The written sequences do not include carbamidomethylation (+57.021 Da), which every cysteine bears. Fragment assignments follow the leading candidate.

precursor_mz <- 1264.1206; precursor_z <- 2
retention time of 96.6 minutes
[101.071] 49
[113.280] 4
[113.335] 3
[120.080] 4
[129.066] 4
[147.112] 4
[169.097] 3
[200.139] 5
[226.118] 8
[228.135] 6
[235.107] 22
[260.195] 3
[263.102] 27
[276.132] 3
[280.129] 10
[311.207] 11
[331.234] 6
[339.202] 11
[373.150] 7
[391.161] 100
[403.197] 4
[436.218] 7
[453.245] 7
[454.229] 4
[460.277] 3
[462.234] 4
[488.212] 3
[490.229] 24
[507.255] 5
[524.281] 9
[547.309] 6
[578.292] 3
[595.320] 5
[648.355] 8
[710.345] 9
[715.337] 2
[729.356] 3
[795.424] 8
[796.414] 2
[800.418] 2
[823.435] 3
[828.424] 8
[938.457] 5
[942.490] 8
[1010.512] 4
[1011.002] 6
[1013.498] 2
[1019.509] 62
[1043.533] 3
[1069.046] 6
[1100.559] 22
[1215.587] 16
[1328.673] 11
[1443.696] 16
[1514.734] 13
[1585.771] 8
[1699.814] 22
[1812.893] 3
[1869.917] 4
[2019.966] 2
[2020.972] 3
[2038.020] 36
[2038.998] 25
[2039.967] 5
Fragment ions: y1 +K (147.112); y2 +L (260.195); y3 +A (331.234); y4 +E (460.277); y5 +S (547.309); y6 +T (648.355); y7 +F (795.424); y8 +F (942.490); y9 +T (1043.533); y10 +G (1100.559); y11 +D (1215.587); y12 +I (1328.673); y13 +D (1443.696); y14 +A (1514.734); y16 +NA (1699.814); y17 +I (1812.893); y18 +G (1869.917); y20 +PA (2038.020); y20^2 (1019.509); y21^2 +V (1069.046); b2 +DF (263.102); b3 +Q (391.161); b4 +V (490.229); b7 +PAG (715.337); b8 +I (828.424); b10 +NA (1013.498); y20-NH3 (2020.972); y20-H2O^2 (1010.512); y20-NH3^2 (1011.002); b3-H2O (373.150); a2 (235.107); a4 (462.234); internal-AG (129.066); internal-PA (169.097); internal-QV-CO (200.139); internal-PAG (226.118); internal-QV (228.135); internal-FQ (276.132); internal-PAGI (339.202); internal-PAGIN (453.245); internal-PAGINA (524.281); Imm-Q (101.071); Imm-F (120.080)
Top hit: DFQVPAGINAADIDGTFFTSEALK, probability 0.99
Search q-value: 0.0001
Taxon: Marchantia polymorpha
Precursor neutral mass: 2526.227 Da
Order taken from the database: D1-F2, P5-A6, N9-A10

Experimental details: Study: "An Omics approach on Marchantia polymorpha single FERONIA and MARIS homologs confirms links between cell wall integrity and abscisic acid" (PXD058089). The sample was prepared from Marchantia polymorpha. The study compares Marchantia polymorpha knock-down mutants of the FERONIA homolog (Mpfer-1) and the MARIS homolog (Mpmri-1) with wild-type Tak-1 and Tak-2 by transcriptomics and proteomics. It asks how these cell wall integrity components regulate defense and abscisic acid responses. Conditions of this sample: run type: fraction series; material: thallus with rhizoids; pooled conditions: Tak-1, Tak-2, Mpfer-1, Mpmri-1; extract: strong cation exchange fractionation; fraction: SCX fraction 5. Protein digestion was performed with trypsin. Run on Q Exactive Plus, fragmented with HCD.